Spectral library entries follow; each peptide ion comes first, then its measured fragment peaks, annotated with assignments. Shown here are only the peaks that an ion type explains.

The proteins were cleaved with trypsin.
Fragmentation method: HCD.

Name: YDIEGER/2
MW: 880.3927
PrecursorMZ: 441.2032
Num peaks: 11
112.088 3 immonium R-NH3
136.076 100 immonium Y
158.094 6 y(1)-NH3
175.120 34 y(1)
251.104 4 a(2)
279.098 2 b(2)
304.163 2 y(2)
361.185 6 y(3)
490.230 6 y(4)
603.311 8 y(5)
718.340 7 y(6)
Probability: 99%

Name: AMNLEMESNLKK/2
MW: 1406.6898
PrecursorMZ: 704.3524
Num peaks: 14
129.103 100 y(1)-H2O
130.087 25 y(1)-NH3
147.113 49 y(1)
175.090 53 a(2)
203.086 34 b(2)
275.208 14 y(2)
317.129 44 b(3)
589.372 15 y(5)
718.414 18 y(6)
849.453 42 y(7)
960.487 11 y(8)-H2O
978.495 50 y(8)
1091.591 19 y(9)
1205.620 25 y(10)
Probability: 99%

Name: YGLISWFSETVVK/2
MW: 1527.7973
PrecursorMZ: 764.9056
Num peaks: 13
120.081 100 immonium F
129.103 23 y(1)-H2O
136.076 31 immonium Y
147.113 13 y(1)
159.092 38 immonium W
221.093 26 b(2)
334.181 22 b(3)
446.304 6 y(4)
662.378 9 y(6)
809.445 12 y(7)
995.526 10 y(8)
1082.556 22 y(9)
1195.635 8 y(10)
Probability: 99%

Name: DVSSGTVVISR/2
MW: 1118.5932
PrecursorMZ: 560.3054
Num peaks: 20
147.077 5 internal-SS-CO
158.093 5 y(1)-NH3
173.129 17 internal-TV-CO
175.072 3 internal-SS
175.121 23 y(1)
183.114 3 internal-TV-H2O
187.109 100 a(2)
201.124 12 internal-TV
215.103 23 b(2)
262.153 6 y(2)
284.126 5 b(3)-H2O
302.137 3 b(3)
375.237 8 y(3)
474.307 14 y(4)
573.374 11 y(5)
674.426 8 y(6)
731.444 21 y(7)
818.476 20 y(8)
887.500 10 y(9)-H2O
905.509 59 y(9)
Probability: 99%